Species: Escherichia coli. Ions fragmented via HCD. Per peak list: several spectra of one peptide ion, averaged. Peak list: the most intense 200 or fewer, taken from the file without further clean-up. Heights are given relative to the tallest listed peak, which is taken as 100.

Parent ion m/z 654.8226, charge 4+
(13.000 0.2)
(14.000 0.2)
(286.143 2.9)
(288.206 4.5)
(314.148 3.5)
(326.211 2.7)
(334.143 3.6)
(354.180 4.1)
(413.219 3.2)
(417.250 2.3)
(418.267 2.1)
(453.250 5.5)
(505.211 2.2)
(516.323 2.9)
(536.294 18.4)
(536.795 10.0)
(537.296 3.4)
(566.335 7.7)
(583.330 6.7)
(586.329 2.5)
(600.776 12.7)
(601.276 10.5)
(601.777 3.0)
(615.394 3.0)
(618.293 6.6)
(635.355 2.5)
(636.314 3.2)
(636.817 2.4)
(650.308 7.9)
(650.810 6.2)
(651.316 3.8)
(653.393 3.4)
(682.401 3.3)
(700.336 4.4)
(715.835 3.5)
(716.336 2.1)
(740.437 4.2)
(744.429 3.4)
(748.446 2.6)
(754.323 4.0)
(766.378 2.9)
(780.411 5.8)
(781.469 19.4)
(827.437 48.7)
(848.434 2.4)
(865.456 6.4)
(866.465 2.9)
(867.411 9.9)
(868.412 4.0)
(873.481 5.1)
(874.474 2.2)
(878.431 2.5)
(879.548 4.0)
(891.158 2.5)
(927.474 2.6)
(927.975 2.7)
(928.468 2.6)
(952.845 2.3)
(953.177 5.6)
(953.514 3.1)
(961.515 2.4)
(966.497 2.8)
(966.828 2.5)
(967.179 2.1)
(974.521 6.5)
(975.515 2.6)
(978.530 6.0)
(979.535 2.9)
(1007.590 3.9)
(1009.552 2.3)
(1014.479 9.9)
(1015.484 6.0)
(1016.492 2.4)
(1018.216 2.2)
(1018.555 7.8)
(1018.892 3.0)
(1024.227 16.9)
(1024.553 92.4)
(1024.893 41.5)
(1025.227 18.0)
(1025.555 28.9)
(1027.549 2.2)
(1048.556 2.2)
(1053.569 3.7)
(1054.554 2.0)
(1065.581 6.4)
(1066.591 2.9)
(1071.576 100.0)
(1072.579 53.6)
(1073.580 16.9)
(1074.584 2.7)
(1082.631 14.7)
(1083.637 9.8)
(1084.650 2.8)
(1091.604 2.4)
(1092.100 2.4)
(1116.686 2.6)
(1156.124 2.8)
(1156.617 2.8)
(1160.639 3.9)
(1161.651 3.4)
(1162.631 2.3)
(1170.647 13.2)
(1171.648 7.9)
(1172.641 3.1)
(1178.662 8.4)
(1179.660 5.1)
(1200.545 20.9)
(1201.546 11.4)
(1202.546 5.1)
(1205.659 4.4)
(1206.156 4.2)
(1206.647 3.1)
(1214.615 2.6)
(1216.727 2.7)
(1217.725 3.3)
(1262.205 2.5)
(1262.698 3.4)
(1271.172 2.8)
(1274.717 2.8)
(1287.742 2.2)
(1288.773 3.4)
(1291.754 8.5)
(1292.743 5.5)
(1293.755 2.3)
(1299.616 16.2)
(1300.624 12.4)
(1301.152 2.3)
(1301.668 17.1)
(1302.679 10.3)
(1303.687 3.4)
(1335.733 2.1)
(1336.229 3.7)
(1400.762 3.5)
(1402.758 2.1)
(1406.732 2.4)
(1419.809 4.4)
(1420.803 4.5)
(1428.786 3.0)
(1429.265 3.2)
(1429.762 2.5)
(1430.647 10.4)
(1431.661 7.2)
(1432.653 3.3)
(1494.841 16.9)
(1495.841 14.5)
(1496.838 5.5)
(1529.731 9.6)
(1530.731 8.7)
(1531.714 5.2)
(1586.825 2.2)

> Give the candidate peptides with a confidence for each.
LHNMEELFGEVM[+15.9949]VPTEEVVEIR
Confidence in the match: 99%
Lower-ranked matches: none

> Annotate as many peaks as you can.
286.14 (internal GEV); 288.21 (y2); 334.14 (internal FGE); 417.25 (y3); 516.32 (y4); 536.29 (y9 2+); 536.80 (y9 2+ 13C); 537.30 (y9 2+ 13C2); 600.78 (b10 2+); 601.28 (b10 2+ 13C); 601.78 (b10 2+ 13C2); 615.39 (y5); 650.31 (b11 2+); 650.81 (b11 2+ 13C); 651.32 (b11 2+ 13C2); 744.43 (y6); 754.32 (b6); 867.41 (b7); 868.41 (b7 13C); 873.48 (y7); 874.47 (y7 13C); 974.52 (y8); 975.52 (y8 13C); 1014.48 (b8); 1015.48 (b8 13C); 1016.49 (b8 13C2); 1053.57 (y9-H2O); 1054.55 (y9-NH3); 1071.58 (y9); 1072.58 (y9 13C); 1073.58 (y9 13C2); 1074.58 (y9 13C3); 1170.65 (y10); 1171.65 (y10 13C); 1172.64 (y10 13C2); 1200.55 (b10); 1201.55 (b10 13C); 1202.55 (b10 13C2); 1299.62 (b11); 1300.62 (b11 13C)

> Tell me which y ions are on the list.
y2, y3, y4, y5, y6, y7, y8, y9 and y10.

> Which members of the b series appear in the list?
b6, b7, b8, b10 and b11.